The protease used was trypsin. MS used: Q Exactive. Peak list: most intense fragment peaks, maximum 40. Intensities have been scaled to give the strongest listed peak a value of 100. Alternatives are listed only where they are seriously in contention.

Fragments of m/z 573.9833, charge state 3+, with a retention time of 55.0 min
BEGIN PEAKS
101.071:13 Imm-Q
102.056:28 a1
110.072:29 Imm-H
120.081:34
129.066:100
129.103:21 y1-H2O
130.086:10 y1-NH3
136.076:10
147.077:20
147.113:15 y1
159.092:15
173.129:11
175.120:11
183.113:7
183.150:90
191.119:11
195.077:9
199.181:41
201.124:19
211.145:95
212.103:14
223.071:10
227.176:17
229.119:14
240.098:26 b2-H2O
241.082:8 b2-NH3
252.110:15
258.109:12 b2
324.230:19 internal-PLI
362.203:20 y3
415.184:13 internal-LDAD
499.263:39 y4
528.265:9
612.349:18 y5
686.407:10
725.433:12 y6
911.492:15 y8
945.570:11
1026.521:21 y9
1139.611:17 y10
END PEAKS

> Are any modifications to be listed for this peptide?
None.

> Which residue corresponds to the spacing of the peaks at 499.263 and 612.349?
The step is 113.086; leucine or isoleucine (L/I) has residue mass 113.084 and matches it.

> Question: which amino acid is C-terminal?
K (lysine).

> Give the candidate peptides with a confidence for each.
EQPLILDADILHNTK, 0.99

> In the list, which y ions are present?
y1, y3, y4, y5, y6, y8, y9 and y10.

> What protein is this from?
Bifunctional NAD(P)H-hydrate repair enzyme (nnrD, A0AA87NMM3, Treponema medium), residues 345 to 359.

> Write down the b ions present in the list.
b2.

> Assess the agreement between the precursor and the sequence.
+4.5 ppm, based on a calculated m/z of 573.9807.